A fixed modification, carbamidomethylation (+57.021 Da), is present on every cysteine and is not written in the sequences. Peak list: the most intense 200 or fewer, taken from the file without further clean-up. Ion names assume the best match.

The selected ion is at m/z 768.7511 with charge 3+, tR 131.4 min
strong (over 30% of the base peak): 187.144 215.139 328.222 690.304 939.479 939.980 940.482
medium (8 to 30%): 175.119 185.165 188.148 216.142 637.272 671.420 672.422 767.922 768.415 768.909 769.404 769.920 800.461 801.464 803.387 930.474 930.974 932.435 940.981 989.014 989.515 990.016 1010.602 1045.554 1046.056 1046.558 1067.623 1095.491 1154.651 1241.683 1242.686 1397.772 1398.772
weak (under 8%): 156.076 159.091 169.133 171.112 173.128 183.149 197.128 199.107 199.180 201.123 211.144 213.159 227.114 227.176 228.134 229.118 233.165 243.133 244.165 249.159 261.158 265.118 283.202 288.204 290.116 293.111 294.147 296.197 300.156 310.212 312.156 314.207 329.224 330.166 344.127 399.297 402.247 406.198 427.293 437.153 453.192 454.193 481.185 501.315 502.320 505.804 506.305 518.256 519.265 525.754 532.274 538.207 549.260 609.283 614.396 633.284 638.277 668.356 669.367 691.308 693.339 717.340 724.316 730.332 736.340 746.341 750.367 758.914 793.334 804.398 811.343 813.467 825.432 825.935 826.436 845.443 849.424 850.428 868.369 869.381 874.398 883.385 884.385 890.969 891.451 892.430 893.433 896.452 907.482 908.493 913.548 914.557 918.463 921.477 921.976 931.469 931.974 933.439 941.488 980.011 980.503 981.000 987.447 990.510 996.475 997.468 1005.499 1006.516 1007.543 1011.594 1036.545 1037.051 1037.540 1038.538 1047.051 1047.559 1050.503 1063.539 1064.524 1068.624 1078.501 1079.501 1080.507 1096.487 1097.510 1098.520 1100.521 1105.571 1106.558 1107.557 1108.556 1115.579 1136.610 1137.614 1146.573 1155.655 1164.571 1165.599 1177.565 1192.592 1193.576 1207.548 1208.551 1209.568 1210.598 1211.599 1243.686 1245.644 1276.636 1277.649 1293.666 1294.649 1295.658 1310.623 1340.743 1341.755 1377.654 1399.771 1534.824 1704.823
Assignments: 171.112 -> internal-GI | 175.119 -> y1 | 183.149 -> internal-PI-CO | 185.165 -> internal-IV-CO | 187.144 -> a2 | 188.148 -> a2 iso1 | 197.128 -> b2-H2O | 199.180 -> internal-II-CO | 211.144 -> internal-PI | 213.159 -> internal-IV | 215.139 -> b2 | 216.142 -> b2 iso1 | 227.176 -> internal-II | 228.134 -> internal-NI | 243.133 -> internal-IE | 288.204 -> y2 | 300.156 -> internal-IEG | 310.212 -> b3-H2O | 328.222 -> b3 | 329.224 -> b3 iso1 | 344.127 -> internal-PMD | 399.297 -> a4 | 402.247 -> y3 | 427.293 -> b4 | 481.185 -> internal-PMDH | 501.315 -> y4 | 502.320 -> y4 iso1 | 505.804 -> y9++ | 506.305 -> y9++ iso1 | 538.207 -> internal-PMDHG | 614.396 -> y5 | 637.272 -> internal-PMDHGV | 638.277 -> internal-PMDHGV iso1 | 671.420 -> y6 | 672.422 -> y6 iso1 | 758.914 -> y15-H2O++ | 800.461 -> y7 | 801.464 -> y7 iso1 | 825.432 -> y16++ | 825.935 -> y16++ iso1 | 826.436 -> y16++ iso2 | 913.548 -> y8 | 914.557 -> y8 iso1 | 930.474 -> y18-H2O++ | 930.974 -> y18-H2O++ iso1 | 931.469 -> y18-H2O++ iso2 | 931.974 -> y18-H2O++ iso3 | 939.479 -> y18++ | 939.980 -> y18++ iso1 | 940.482 -> y18++ iso2 | 940.981 -> y18++ iso3 | 980.011 -> y19-H2O++ | 989.014 -> y19++ | 989.515 -> y19++ iso1 | 990.016 -> y19++ iso2 | 990.510 -> y19++ iso3 | 1010.602 -> y9 | 1036.545 -> y20-H2O++ | 1037.051 -> y20-H2O++ iso1 | 1045.554 -> y20++ | 1046.056 -> y20++ iso1 | 1046.558 -> y20++ iso2 | 1047.051 -> y20++ iso3 | 1067.623 -> y10 | 1068.624 -> y10 iso1 | 1137.614 -> y11-NH3 | 1154.651 -> y11 | 1155.655 -> y11 iso1 | 1241.683 -> y12 | 1242.686 -> y12 iso1 | 1243.686 -> y12 iso2 | 1276.636 -> b13-H2O | 1277.649 -> b13-H2O iso1 | 1294.649 -> b13 | 1295.658 -> b13 iso1 | 1340.743 -> y13 | 1341.755 -> y13 iso1 | 1397.772 -> y14 | 1398.772 -> y14 iso1 | 1399.771 -> y14 iso2 | 1534.824 -> y15
Putative peptide: TIIVPMDHGVSSGPIEGIVNIR 99%
Modified residues: none | Chemical formula: C101H170N28O31S | Cleavages seen: 19 of 21 | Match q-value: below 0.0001 | Source protein: 2-amino-3,7-dideoxy-D-threo-hept-6-ulosonate synthase (aroA', O67506) | Observed mass: 2303.231 Da | Order not fixed by the main ion series: T1-I2, P5-M6

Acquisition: The sample is from Aquifex aeolicus. The sample: strain: VF5; material: cells; medium: SME mineral medium with thiosulfate under H2/CO2; time: late exponential phase; extract: total protein extract (5% SDS), S-Trap digestion. Protein digestion was performed with trypsin. MS/MS on Q Exactive, fragmentation by HCD.